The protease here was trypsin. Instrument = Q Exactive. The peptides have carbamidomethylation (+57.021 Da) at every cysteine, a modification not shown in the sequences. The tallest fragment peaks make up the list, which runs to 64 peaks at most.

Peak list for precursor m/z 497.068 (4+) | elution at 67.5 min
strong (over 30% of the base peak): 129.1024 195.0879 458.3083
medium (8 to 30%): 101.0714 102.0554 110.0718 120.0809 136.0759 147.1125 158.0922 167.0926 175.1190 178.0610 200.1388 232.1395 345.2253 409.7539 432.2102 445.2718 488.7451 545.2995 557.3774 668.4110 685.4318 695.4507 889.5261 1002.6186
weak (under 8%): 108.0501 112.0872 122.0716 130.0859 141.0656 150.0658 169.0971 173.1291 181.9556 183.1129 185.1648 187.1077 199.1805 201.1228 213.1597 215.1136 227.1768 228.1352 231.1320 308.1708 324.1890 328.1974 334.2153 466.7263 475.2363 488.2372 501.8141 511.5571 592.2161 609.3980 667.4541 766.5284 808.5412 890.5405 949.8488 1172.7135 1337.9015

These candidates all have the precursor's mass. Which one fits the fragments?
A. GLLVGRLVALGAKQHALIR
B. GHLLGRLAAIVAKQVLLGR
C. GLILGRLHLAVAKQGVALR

B. How many b and y ions does each candidate match? 3 for A, 14 for B and 2 for C.

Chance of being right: 99%
Fragment annotation: {"y(1)": 175.1190, "y(2)": 232.1395, "y(3)": 345.2253, "y(4)": 458.3083, "y(5)": 557.3774, "y(6)": 685.4318, "b(2)": 195.0879, "b(3)": 308.1708, "b(8)++": 409.7539, "b(9)": 889.5261, "b(9)++": 445.2718, "b(10)": 1002.6186, "b(10)++": 501.8141, "b(12)": 1172.7135, "y(1)-NH3": 158.0922, "y(2)-NH3": 215.1136, "y(3)-NH3": 328.1974, "y(6)-NH3": 668.4110, "a(2)": 167.0926, "internal IV-CO": 185.1648, "internal LL-CO": 199.1805, "internal AK": 200.1388, "internal IV": 213.1597, "internal LL": 227.1768, "internal QV": 228.1352, "Imm-Q": 101.0714, "Imm-H": 110.0718, "Imm-R-NH3": 112.0872}